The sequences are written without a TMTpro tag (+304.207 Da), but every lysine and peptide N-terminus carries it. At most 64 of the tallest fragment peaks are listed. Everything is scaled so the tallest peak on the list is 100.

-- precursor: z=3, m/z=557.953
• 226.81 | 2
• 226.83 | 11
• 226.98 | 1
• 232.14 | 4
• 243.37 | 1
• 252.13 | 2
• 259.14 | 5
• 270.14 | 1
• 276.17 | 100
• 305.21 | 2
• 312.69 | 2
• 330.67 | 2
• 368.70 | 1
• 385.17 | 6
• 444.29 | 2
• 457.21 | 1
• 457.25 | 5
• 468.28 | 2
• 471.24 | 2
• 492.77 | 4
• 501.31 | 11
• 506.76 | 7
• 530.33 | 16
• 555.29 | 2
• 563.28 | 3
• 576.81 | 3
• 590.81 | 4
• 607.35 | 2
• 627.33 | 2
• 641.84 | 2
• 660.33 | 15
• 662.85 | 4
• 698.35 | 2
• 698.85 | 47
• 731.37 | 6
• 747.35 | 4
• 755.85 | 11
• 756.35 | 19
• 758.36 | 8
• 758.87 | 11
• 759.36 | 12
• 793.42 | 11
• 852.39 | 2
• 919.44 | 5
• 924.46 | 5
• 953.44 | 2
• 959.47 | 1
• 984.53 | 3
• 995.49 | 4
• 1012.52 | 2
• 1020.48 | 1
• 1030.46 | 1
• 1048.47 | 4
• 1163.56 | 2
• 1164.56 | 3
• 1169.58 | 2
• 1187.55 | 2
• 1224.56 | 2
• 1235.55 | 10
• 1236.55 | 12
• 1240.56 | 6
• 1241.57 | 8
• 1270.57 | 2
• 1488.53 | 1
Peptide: YREGMAPATDTR
Probability: 0.99
Modified residues: only the fixed ones; Formula: C64[13C]7H115N19[15N]2O23S; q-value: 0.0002; Protein: DOMON-like domain-containing protein (Bd2499, Q6MKA7); Location: 97-108; Species: Bdellovibrio bacteriovorus; Neutral mass: 1670.837 Da
Annotated peaks: 252.13 -> internal PAT-18, 259.14 -> y(2)-17, 270.14 -> internal PAT, 276.17 -> y(2), 305.21 -> cleaved tag, 312.69 -> b(2)^2, 330.67 -> y(6)^2, 368.70 -> b(3)-17^2, 385.17 -> internal PATD, 468.28 -> b(1), 471.24 -> b(5)^2, 506.76 -> b(6)^2, 555.29 -> b(7)^2, 563.28 -> y(5), 590.81 -> b(8)^2, 607.35 -> b(2)-17, 660.33 -> y(6), 698.85 -> b(10)^2, 731.37 -> y(7), 793.42 -> b(4)-17, 919.44 -> y(9), 924.46 -> b(5)-17, 984.53 -> a(6), 995.49 -> b(6)-17, 1012.52 -> b(6), 1030.46 -> y(10)-18, 1048.47 -> y(10), 1187.55 -> y(11)-17

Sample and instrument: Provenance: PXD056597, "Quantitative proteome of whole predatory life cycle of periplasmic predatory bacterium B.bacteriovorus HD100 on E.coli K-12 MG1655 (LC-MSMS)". The sample was taken from Bdellovibrio bacteriovorus HD100. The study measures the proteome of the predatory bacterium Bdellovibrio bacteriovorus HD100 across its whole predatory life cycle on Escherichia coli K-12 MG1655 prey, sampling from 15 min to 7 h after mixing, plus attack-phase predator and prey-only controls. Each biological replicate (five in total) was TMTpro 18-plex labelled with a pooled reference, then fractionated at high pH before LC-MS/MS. Conditions of this sample: strain: HD100 and K-12 MG1655; material: cell pellet; genotype: wild type; medium: Ca/HEPES buffer. Proteolysis: trypsin. Analysis was carried out on Orbitrap Fusion Lumos.